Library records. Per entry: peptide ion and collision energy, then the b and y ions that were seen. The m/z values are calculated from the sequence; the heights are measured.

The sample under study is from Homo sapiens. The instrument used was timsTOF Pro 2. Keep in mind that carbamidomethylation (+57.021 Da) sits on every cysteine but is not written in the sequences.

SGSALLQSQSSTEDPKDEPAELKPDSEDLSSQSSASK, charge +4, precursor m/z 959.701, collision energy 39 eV
416.214 999 "b5"
1223.085 949 "y23++"
303.130 805 "b4"
529.298 676 "b6"
657.357 616 "b7"
1174.559 477 "y22++"
1437.634 348 "y14"
744.389 333 "b8"

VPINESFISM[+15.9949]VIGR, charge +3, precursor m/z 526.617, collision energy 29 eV
678.360 999 "y6"
787.398 734 "b7"
591.328 557 "y5"
640.330 552 "b6"
791.444 520 "y7"
444.293 479 "y4"
900.483 421 "b8"
345.224 193 "y3"

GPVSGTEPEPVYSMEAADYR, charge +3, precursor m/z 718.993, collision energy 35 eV
724.326 999 "y6"
854.389 754 "b9"
651.295 591 "y11++"
524.246 539 "y4"
764.343 516 "y13++"
1213.573 470 "b12"
341.182 431 "b4"
553.235 428 "y9++"
942.399 421 "y8"
628.294 372 "b7"
595.283 362 "y5"
338.182 359 "y2"
499.251 327 "b6"
725.346 323 "b8"
1300.606 290 "b13"
1050.510 248 "b11"
855.367 238 "y7"
1105.462 85 "y9"
453.209 75 "y3"

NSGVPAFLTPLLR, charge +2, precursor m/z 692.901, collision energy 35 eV
673.330 999 "b7"
526.262 892 "b6"
259.104 881 "b3"
498.340 870 "y4"
455.225 806 "b5"
358.172 800 "b4"
712.472 763 "y6"
599.388 655 "y5"
930.577 537 "y8"
1027.630 430 "y9"
859.540 365 "y7"

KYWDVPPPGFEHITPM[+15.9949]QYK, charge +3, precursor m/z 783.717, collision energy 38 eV
829.406 999 "y14++"
692.340 577 "b5"
682.323 295 "y5"
478.245 237 "b3"
593.272 228 "b4"
783.371 219 "y6"
780.879 214 "y13++"
727.349 207 "b12++"
292.166 190 "b2"
896.455 184 "y7"
936.453 144 "y16++"
517.260 132 "y8++"
878.940 125 "y15++"
1029.493 118 "y17++"
438.235 113 "y3"
1033.514 106 "y8"
834.414 104 "b14++"
732.353 86 "y12++"
1111.025 80 "y18++"
395.200 79 "b6++"
585.270 77 "y4"
956.459 72 "b16++"
594.298 71 "b10++"
683.827 68 "y11++"
310.176 64 "y2"
1040.520 63 "b9"
1187.588 63 "b10"
789.393 58 "b6"
1316.631 54 "b11"
581.782 53 "y9++"
1020.488 48 "b17++"
655.316 46 "y10++"
1463.699 42 "y12"
1102.020 37 "b18++"
886.446 35 "b7"
983.499 34 "b8"
783.891 32 "b13++"
1162.556 31 "y9"
1657.804 27 "y14"
1366.646 23 "y11"
1560.752 14 "y13"

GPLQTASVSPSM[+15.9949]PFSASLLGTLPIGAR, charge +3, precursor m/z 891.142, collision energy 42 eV
1172.562 999 "b12"
396.224 964 "b4"
513.314 947 "y5"
754.409 769 "b8"
1025.526 712 "b11"
626.398 695 "y6"
750.433 695 "y15++"
497.272 643 "b5"
915.993 591 "y18++"
727.446 494 "y7"
655.341 442 "b7"
568.309 396 "b6"
897.552 304 "y9"
784.468 172 "y8"

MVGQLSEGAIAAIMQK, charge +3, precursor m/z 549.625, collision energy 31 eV
661.370 999 "y6"
529.280 631 "b5"
986.498 627 "b10"
745.355 611 "b7"
416.196 576 "b4"
590.333 450 "y5"
1057.535 450 "b11"
231.116 392 "b2"
774.454 388 "y7"
802.376 388 "b8"
902.513 376 "y9"
873.413 337 "b9"

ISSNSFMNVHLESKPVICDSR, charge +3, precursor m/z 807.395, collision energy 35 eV
423.711 999 "y7++"
767.339 999 "b7"
489.230 966 "b5"
595.795 866 "y10++"
1154.047 844 "y20++"
827.422 795 "y14++"
402.198 751 "b4"
1009.993 739 "y17++"
966.477 723 "y16++"
1067.014 706 "y18++"
1110.530 706 "y19++"
846.414 591 "y7"
262.151 585 "y2"
377.178 568 "y3"
1303.667 552 "y11"
1080.017 536 "b19++"
720.867 519 "y12++"
881.382 392 "b8"
980.451 381 "b9"
974.509 215 "y8"
787.885 88 "b14++"

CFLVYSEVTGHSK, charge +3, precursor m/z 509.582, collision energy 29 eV
529.273 999 "y5"
844.416 999 "y8"
308.106 949 "b2"
428.225 552 "y4"
520.259 540 "b4"
628.341 536 "y6"
371.204 528 "y3"
683.322 528 "b5"
553.777 513 "y10++"
421.190 501 "b3"
234.145 482 "y2"
757.384 432 "y7"
770.354 405 "b6"
1007.479 340 "y9"
899.397 170 "b7"

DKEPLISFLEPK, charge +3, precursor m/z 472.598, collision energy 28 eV
583.309 999 "b5"
833.477 953 "y7"
292.158 933 "b5++"
720.393 918 "y6"
373.208 664 "y3"
486.292 654 "y4"
633.361 467 "y5"
373.172 461 "b3"
470.225 284 "b4"
244.166 269 "y2"
392.216 254 "b7++"